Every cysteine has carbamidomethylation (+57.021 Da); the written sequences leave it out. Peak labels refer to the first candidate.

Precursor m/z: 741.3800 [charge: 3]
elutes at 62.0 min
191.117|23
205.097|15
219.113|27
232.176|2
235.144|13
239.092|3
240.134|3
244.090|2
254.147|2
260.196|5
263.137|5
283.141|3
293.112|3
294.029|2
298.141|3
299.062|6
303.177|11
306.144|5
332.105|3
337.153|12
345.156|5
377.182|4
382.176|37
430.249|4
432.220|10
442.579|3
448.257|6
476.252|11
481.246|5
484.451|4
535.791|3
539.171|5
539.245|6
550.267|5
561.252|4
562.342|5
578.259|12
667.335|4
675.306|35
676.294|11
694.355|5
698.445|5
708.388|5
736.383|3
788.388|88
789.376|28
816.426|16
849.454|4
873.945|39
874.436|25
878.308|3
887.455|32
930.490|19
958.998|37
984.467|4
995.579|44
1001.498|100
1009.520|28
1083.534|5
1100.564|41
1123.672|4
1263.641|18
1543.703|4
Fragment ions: 303.177: y2, 432.220: y3, 561.252: y4, 675.306: y5, 788.388: y6, 887.455: y7, 1001.498: y8, 1100.564: y9, 1263.641: y10, 984.467: y8-NH3, 1083.534: y9-NH3, 377.182: internal-YVN, 382.176: internal-AFY, 476.252: internal-YVNV, 481.246: internal-AFYV
Match: [+43.0058]-NVTQVRAFYVNVLNEEQR (0.99)
Mods: carbamylation on the N-terminus | Chemical formula: C96H152N30O31 | Calculated monoisotopic mass: 2221.1240 Da | Error: -2.6 ppm | From protein: Catalase (CAT, P04040) | Location: 439-456 | Protein's organism: Homo sapiens | Residues the ladder does not order: N1-F8, Q17-R18

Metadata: The biological source of the sample is Homo sapiens. The sample: material: exosomes (extracellular vesicles) from AML blasts; clinical group: acute myeloid leukemia; method: LC-MS/MS, Q Exactive. Fragmentation was carried out by HCD.